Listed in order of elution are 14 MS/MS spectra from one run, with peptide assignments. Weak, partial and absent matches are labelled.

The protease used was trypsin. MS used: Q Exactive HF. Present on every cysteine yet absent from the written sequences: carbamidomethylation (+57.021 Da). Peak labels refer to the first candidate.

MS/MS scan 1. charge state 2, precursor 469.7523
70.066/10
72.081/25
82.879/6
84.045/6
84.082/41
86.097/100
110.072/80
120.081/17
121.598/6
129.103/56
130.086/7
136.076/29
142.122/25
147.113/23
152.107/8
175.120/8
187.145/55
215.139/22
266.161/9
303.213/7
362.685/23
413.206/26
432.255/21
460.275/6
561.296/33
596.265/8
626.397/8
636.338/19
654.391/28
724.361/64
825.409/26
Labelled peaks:
84.045 immonium E-H2O
84.082 immonium K-NH3
86.097 immonium L/I
129.103 y1-H2O
130.086 y1-NH3
136.076 immonium Y
147.113 y1
187.145 a2
215.139 b2
303.213 y2
362.685 y5(2+)
413.206 y6(2+)
432.255 y3
561.296 y4
724.361 y5
825.409 y6
Best match: LTYEERK (prob. 0.98)
Mods: none | Molecular formula: C41H67N11O14 | Calculated mass: 937.4869 Da | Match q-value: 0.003

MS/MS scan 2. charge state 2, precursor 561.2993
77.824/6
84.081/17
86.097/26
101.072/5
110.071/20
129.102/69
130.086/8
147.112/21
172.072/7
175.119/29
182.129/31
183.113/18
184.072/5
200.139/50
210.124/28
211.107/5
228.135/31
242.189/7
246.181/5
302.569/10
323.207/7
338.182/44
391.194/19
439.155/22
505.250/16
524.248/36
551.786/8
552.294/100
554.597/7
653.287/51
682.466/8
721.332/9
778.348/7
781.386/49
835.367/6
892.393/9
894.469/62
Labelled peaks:
84.081 immonium K-NH3
86.097 immonium L/I
175.119 y1
200.139 a2
210.124 b2-H2O
211.107 b2-NH3
228.135 b2
242.189 internal IK
323.207 b3-H2O
338.182 y2
391.194 y6(2+)
524.248 y4
552.294 p-H2O(2+)
653.287 y5
781.386 y6
894.469 y7
Best match: NIIKEEGYR (prob. 0.90)
Mods: none | Molecular formula: C49H80N14O16 | Calculated mass: 1120.5877 Da | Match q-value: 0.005

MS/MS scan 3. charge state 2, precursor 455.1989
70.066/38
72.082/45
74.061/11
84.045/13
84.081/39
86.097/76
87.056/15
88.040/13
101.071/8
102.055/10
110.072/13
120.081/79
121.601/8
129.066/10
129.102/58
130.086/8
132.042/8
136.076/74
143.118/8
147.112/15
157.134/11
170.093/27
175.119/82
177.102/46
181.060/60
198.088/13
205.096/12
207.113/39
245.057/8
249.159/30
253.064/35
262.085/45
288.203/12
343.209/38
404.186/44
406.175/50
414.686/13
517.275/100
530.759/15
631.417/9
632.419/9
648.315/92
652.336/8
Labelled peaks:
86.097 immonium L/I
87.056 a1
88.040 immonium D
175.119 y1
198.088 b2-CH4SO
245.057 b2-NH3
262.085 b2
404.186 y3
517.275 y4
648.315 y5
Best match: NM[Oxidation]MLNDR (prob. 0.70)

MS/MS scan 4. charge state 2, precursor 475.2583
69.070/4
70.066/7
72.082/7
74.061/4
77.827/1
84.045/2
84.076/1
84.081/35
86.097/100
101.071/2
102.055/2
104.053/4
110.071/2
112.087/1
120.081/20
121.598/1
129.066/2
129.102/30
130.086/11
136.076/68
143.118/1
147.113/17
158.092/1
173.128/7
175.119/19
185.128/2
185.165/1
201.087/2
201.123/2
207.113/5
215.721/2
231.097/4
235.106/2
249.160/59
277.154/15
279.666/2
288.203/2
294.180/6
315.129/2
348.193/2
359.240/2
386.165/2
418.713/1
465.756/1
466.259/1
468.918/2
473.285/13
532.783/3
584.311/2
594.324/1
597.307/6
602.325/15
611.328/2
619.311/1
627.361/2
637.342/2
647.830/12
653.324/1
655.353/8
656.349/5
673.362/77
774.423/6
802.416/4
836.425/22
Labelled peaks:
84.045 immonium E-H2O
86.097 immonium L/I
102.055 immonium E
112.087 immonium R-NH3
136.076 immonium Y
158.092 y1-NH3
175.119 y1
185.128 internal AI
201.087 internal AE
207.113 internal YA-CO
235.106 internal YA
249.160 a2
277.154 b2
288.203 y2
315.129 internal AEN
348.193 b3
359.240 y3
386.165 internal AENA
418.713 y7(2+)
473.285 y4
584.311 y5-H2O
602.325 y5
655.353 y6-H2O
673.362 y6
836.425 y7
Best match: IYAENAIR (prob. 0.99)
Mods: none | Molecular formula: C42H68N12O13 | Calculated mass: 948.5029 Da | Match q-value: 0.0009

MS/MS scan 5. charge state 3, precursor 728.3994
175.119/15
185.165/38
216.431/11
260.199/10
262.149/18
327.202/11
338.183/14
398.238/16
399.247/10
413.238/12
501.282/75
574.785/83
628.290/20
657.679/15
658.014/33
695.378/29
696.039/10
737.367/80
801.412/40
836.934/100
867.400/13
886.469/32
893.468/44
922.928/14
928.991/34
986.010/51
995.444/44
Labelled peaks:
175.119 y1
185.165 a2
262.149 y2
327.202 b3
398.238 b4
574.785 y11(2+)
657.679 y19(3+)
658.014 y19(3+) isotope
737.367 y14(2+)
801.412 y15(2+)
836.934 y16(2+)
893.468 y17(2+)
928.991 y18(2+)
986.010 y19(2+)
Best match: VINALAKPIDGRGEISASESR (prob. 0.90)
Mods: none | Molecular formula: C92H159N29O32 | Calculated mass: 2182.1706 Da | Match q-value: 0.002

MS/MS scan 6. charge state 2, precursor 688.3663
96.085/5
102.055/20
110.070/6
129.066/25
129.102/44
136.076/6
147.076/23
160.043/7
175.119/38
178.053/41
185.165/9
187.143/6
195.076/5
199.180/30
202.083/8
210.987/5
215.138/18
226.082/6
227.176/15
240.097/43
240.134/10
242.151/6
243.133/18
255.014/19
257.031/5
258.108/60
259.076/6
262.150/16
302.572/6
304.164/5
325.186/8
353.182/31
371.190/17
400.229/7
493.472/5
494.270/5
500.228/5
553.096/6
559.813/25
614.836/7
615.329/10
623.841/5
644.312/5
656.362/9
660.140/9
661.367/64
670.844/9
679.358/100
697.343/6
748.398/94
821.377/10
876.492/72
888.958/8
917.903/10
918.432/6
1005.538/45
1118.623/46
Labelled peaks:
102.055 a1
175.119 y1
215.138 internal LE-CO
240.097 b2-H2O
242.151 internal QL
243.133 internal LE
258.108 b2
304.164 y2
353.182 b3-H2O
371.190 b3
494.270 y8-H2O(2+)
500.228 b4
559.813 y9(2+)
614.836 y10-H2O(2+)
615.329 y10-NH3(2+)
623.841 y10(2+)
661.367 y5
679.358 p-H2O(2+)
697.343 b6-H2O
748.398 y6
876.492 y7
1005.538 y8
1118.623 y9
Best match: EQLEKSPFLER (prob. 0.99)
Mods: none | Molecular formula: C61H98N16O20 | Calculated mass: 1374.7143 Da | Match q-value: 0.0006

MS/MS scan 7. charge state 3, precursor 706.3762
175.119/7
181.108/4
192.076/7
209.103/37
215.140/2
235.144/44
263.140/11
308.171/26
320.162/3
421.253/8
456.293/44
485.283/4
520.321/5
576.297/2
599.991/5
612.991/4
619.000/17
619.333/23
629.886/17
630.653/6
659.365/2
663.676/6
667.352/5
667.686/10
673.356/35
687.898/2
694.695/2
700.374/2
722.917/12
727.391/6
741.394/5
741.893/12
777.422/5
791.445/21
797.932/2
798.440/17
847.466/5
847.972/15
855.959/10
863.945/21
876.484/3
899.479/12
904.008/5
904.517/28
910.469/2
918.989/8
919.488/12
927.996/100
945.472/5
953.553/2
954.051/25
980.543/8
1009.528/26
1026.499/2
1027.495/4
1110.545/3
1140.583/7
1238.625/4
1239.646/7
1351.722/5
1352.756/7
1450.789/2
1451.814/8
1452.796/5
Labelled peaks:
235.144 a2
263.140 b2
320.162 b3
599.991 y15(3+)
619.000 y16(3+)
619.333 y16(3+) isotope
629.886 y10(2+)
673.356 y17(3+)
700.374 p-H2O(3+)
722.917 y12(2+)
777.422 y6
791.445 y13(2+)
847.466 y14-NH3(2+)
855.959 y14(2+)
876.484 y7
899.479 y15(2+)
918.989 y16-H2O(2+)
919.488 y16-NH3(2+)
927.996 y16(2+)
1009.528 y17(2+)
Best match: VYGSEHADILRVPFRTEK (prob. 0.99)
Mods: none | Molecular formula: C95H149N27O28 | Calculated mass: 2116.1065 Da | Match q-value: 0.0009

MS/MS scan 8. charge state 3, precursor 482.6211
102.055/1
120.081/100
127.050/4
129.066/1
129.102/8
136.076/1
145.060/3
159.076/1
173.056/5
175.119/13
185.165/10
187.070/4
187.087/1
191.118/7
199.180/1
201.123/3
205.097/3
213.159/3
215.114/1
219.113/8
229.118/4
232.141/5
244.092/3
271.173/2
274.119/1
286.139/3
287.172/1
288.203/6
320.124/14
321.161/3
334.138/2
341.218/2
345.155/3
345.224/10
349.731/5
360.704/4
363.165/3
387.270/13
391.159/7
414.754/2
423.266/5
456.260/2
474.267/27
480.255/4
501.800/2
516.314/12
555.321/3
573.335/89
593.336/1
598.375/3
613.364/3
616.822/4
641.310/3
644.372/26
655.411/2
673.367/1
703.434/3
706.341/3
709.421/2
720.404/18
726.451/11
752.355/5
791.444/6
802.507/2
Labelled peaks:
102.055 immonium E
120.081 immonium F
129.066 internal GA
129.102 b2(2+)
159.076 internal GE-CO
175.119 y1
185.165 internal VL-CO
187.070 internal GE
191.118 internal AF-CO
201.123 internal LD-CO
205.097 internal FG
213.159 internal VL
219.113 internal AF
229.118 internal LD
244.092 internal DGA
271.173 y2-NH3
286.139 internal LDG
287.172 y5(2+)
288.203 y2
334.138 internal FGE
360.704 y6(2+)
387.270 y3
516.314 y4
555.321 y5-H2O
573.335 y5
655.411 b6
709.421 b7-NH3
720.404 y6
726.451 b7
791.444 y7
Best match: KKLLDGAFGEVLR (prob. 0.99)
Mods: none | Molecular formula: C66H112N18O18 | Calculated mass: 1444.8402 Da | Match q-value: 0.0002
Further peaks fit a co-eluting peptide: GDFAIDIGR [z=2] - b2 173.056, y2 232.141, b3 320.124, y3 345.224, b4 391.159, y6 644.372

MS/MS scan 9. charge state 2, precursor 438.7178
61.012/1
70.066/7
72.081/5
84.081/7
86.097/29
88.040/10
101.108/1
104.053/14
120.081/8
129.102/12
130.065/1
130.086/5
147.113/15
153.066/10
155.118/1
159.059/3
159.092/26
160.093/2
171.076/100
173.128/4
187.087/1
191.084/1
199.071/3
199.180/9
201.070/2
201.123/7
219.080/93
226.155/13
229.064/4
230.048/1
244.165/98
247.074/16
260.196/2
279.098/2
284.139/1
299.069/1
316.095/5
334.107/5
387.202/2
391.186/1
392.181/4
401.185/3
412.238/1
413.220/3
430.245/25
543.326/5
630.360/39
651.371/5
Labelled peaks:
70.066 immonium P
84.081 immonium K-NH3
86.097 immonium L/I
101.108 immonium K
104.053 immonium M
129.102 y1-H2O
130.086 y1-NH3
147.113 y1
159.092 immonium W
160.093 immonium W isotope
219.080 a2
226.155 y2-H2O
229.064 b2-H2O
244.165 y2
247.074 b2
316.095 b3-H2O
334.107 b3
387.202 internal SWI
543.326 y4
630.360 y5
Best match: [Acetyl]-M[Oxidation]GSWIPK (prob. 0.40); else [Acetyl]-M[Oxidation]GSIWPK (prob. 0.15)

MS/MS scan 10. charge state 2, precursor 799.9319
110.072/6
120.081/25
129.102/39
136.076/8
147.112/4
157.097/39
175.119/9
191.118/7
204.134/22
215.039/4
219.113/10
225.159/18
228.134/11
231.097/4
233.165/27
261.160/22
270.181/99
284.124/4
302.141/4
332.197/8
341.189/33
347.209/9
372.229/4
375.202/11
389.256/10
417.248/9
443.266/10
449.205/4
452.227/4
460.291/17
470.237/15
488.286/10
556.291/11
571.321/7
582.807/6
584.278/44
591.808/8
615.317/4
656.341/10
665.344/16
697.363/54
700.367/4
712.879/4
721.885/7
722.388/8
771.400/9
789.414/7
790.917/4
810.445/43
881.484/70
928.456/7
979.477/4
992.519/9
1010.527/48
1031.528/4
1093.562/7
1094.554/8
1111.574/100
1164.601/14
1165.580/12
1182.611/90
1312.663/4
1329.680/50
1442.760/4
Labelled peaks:
110.072 immonium H
120.081 immonium F
129.102 a2
147.112 y1
157.097 b2
191.118 internal FA-CO
204.134 y2
219.113 internal FA
228.134 internal LN
231.097 internal TE
233.165 internal LF-CO
261.160 internal LF
270.181 b3
332.197 internal LFA
389.256 a4
417.248 b4
449.205 internal FATE
452.227 y4-H2O
460.291 a5
470.237 y4
488.286 b5
556.291 y10(2+)
571.321 b6-H2O
582.807 y11-H2O(2+)
584.278 y5
591.808 y11(2+)
656.341 y12-H2O(2+)
665.344 y12(2+)
697.363 y6
700.367 b7-H2O
712.879 y13-H2O(2+)
721.885 y13(2+)
722.388 y13(2+) isotope
771.400 b8-H2O
789.414 b8
810.445 y7
881.484 y8
992.519 y9-H2O
1010.527 y9
1093.562 y10-H2O
1094.554 y10-NH3
1111.574 y10
1164.601 y11-H2O
1165.580 y11-NH3
1182.611 y11
1312.663 y12-NH3
1329.680 y12
1442.760 y13
Best match: GVLFATEALLNEHGK (prob. 0.99)
Mods: none | Molecular formula: C72H115N19O22 | Calculated mass: 1597.8464 Da | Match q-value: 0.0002

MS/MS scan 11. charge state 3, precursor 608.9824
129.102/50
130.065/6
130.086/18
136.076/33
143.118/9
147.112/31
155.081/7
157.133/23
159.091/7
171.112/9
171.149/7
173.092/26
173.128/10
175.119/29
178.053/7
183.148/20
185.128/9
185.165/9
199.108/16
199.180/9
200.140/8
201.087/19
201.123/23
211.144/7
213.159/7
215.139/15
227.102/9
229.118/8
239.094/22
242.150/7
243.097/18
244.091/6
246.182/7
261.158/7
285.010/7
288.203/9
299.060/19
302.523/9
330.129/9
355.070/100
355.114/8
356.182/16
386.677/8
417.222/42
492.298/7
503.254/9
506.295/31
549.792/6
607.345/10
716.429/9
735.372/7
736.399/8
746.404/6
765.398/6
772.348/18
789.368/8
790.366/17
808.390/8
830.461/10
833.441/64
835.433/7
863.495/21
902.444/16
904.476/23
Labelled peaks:
129.102 y1-H2O
130.086 y1-NH3
136.076 immonium Y
147.112 y1
173.092 a2
201.087 b2
246.182 y2
330.129 b3
417.222 y7(2+)
506.295 y4
607.345 y5
790.366 b7-H2O
833.441 y7
904.476 y8
Best match: AEEYLTTIAPETPYVK (prob. 0.99)
Mods: none | Molecular formula: C84H129N17O28 | Calculated mass: 1823.9193 Da | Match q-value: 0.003

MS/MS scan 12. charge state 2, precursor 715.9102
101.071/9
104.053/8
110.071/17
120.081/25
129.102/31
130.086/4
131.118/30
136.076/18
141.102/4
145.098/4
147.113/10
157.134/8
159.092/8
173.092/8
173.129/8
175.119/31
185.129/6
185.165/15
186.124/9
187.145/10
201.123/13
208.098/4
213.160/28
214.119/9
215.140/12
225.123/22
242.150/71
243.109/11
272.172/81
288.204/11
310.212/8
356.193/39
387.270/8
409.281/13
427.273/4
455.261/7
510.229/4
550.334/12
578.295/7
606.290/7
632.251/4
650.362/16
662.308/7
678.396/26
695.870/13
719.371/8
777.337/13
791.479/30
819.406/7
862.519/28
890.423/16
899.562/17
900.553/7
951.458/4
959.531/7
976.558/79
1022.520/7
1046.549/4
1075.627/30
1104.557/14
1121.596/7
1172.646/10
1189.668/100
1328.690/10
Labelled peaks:
101.071 immonium Q
136.076 immonium Y
157.134 internal AL-CO
175.119 y1
185.129 internal AL
185.165 internal VL-CO
186.124 internal NV-CO
213.160 internal VL
214.119 internal NV
225.123 b2-NH3
242.150 b2
243.109 internal QN
288.204 y2
356.193 b3
387.270 y3
455.261 b4
550.334 y4
678.396 y5
791.479 y6
862.519 y7
959.531 y8-NH3
976.558 y8
1075.627 y9
1172.646 y10-NH3
1189.668 y10
Best match: IQNVNALQYVLR (prob. 0.99)
Mods: none | Molecular formula: C64H107N19O18 | Calculated mass: 1429.8041 Da | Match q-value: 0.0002

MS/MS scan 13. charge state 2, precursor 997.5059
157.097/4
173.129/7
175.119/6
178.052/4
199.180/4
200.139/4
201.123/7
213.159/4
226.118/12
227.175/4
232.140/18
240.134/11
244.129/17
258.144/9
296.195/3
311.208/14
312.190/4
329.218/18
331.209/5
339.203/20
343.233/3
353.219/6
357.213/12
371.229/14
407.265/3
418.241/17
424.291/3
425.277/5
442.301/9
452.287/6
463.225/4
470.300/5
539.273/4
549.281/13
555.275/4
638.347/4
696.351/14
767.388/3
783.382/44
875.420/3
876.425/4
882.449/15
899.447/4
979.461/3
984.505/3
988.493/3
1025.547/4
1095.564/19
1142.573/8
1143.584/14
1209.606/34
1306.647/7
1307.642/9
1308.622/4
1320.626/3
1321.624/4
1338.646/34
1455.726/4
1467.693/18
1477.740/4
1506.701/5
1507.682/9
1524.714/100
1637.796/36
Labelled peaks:
157.097 internal VG
173.129 internal SI-CO
175.119 y1
199.180 internal IL-CO
201.123 internal SI
226.118 internal SVG-H2O
227.175 internal IL
232.140 y2
240.134 b3-H2O
244.129 internal SVG
258.144 b3
331.209 y3
343.233 a4
353.219 b4-H2O
371.229 b4
418.241 y4
549.281 y5
638.347 b7-H2O
696.351 y6
767.388 b8-H2O
783.382 y7
882.449 y8
899.447 b9
979.461 y9-NH3
988.493 p-H2O(2+)
1095.564 y10
1209.606 y11
1320.626 y12-H2O
1321.624 y12-NH3
1338.646 y12
Best match: VASILGDENVNVSFMSVGR (prob. 0.99)
Mods: none | Molecular formula: C85H140N24O29S | Calculated mass: 1992.9939 Da | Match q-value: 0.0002

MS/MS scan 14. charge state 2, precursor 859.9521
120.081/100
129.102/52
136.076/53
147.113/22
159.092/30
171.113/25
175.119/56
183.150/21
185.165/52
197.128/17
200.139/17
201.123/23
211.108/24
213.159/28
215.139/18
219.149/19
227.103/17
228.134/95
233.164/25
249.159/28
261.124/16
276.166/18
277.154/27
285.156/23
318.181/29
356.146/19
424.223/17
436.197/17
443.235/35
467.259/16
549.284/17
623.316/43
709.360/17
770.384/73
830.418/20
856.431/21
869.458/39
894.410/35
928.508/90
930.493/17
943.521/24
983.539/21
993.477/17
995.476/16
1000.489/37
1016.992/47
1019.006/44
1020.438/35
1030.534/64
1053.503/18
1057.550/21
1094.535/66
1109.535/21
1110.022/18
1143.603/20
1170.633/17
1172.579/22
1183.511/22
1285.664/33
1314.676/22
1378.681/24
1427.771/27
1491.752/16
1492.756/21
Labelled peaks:
175.119 y1
200.139 a2
211.108 b2-NH3
228.134 b2
285.156 internal LGN
436.197 y4
549.284 y5
830.418 y8-CH4SO
894.410 y8
993.477 y9
1030.534 y10-CH4SO
1094.535 y10
1170.633 b11
1314.676 y13-CH4SO
1378.681 y13
1427.771 y14-CH4SO
1491.752 y14
1492.756 y14 isotope
Best match: VQLGNITVDMVIGGM[Oxidation]R (prob. 0.98)
Mods: oxidation on M15 | Molecular formula: C72H127N21O23S2 | Calculated mass: 1717.8855 Da | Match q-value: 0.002